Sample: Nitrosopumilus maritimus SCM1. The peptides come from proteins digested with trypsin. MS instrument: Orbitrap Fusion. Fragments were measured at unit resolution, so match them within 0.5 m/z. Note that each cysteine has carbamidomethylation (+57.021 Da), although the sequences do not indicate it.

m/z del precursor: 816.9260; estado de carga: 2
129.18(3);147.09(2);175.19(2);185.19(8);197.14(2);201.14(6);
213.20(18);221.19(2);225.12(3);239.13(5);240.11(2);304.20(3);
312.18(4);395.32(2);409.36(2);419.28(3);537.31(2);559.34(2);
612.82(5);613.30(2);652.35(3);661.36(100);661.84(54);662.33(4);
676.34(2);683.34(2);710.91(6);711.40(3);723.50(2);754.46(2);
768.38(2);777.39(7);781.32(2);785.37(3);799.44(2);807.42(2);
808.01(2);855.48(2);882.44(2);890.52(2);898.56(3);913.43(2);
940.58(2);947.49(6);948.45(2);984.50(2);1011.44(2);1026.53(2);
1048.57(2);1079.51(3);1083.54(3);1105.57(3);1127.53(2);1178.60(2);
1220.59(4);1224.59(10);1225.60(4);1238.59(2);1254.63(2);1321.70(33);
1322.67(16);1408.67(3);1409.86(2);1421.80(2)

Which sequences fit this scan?
VIVPPTQICSEAYR (very high)

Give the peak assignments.
y11(2+)	661.36
y11	1321.70
b2	213.20
y11 13C	1322.67
y10	1224.59
a2	185.19
y12(2+)	710.91
y10(2+)	612.82
y10 13C	1225.60
b3	312.18
y6	785.37
y7	898.56
y11-H2O(2+)	652.35
y8	1026.53
parent-H2O(2+)	808.01
y1	175.19

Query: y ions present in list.
y1, y6, y7, y8, y10, y11 and y12.

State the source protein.
Transcriptional regulator, TrmB (Nmar_1091, A9A4K9), residues 174 to 187.

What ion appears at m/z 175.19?
The identity of the m/z 175.19 peak is y1: the last residue (R), charge 1+.

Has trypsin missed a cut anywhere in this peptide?
None present.